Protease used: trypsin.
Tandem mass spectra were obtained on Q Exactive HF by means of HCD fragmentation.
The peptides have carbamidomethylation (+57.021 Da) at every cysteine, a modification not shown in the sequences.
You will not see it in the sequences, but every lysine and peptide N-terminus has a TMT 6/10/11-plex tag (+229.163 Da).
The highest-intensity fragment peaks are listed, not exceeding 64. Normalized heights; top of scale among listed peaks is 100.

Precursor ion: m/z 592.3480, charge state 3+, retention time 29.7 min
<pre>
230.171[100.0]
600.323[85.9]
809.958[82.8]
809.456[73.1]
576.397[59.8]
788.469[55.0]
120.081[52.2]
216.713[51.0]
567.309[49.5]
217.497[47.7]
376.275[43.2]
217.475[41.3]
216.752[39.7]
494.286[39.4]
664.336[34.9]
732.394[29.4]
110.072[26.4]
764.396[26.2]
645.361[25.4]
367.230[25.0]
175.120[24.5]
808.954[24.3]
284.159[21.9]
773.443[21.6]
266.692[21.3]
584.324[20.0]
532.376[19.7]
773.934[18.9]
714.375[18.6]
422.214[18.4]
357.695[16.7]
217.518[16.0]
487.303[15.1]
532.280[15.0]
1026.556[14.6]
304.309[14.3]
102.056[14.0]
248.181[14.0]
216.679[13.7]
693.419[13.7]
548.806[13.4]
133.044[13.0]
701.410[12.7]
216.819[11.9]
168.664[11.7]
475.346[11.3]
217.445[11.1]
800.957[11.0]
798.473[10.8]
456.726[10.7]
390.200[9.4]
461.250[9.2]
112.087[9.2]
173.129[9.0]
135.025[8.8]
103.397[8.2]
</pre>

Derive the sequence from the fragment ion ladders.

The precursor at m/z 592.3480 with charge 3+ has a neutral mass of 1774.022 Da.

y-ion series, C-terminus onward, starting at 19.018 (water plus a proton):
y1 376.275: +357.257 = K(+229.16)
y2 475.346: +99.071 = V
y3 576.397: +101.051 = T
y5 788.469: +212.072 = maybe D + P; order not shown
From the last y ion up to MH+: 986.56 = a gap, not read here

b ladder, read from the N-terminal end, beginning with a proton (1.007):
b1 390.200: +389.193 = C(+57.02) with the terminal +229.16
b3 532.280: +142.080 = perhaps A + A
b4 645.361: +113.081 = L/I
b5 732.394: +87.033 = S

Between the cleavages of b 732.394 and y 788.469, by the precursor mass: 255.17 = maybe R + V; order not shown

Combined: C[142.080 Da]LS[255.17 Da][212.072 Da]TVK. These steps give only the mass of each gap. Leu and Ile weigh the same, so both are written L.

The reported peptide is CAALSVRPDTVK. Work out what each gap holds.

142.080: AA, 142.074 by calculation
255.17: VR, 255.170 by calculation
212.072: PD, 212.080 by calculation
Peptide mass: 1774.018 Da (calculated).

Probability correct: 99%
Marked peaks:
m/z 230.171: whole tag
m/z 600.323: b9 2+
m/z 576.397: y3
m/z 788.469: y5
m/z 376.275: y1
m/z 494.286: b7 2+
m/z 732.394: b5
m/z 645.361: b4
m/z 714.375: b5-H2O
m/z 532.280: b3
m/z 693.419: y11 2+
m/z 133.044: immonium C(cam)
m/z 475.346: y2
m/z 390.200: b1
m/z 112.087: immonium R-NH3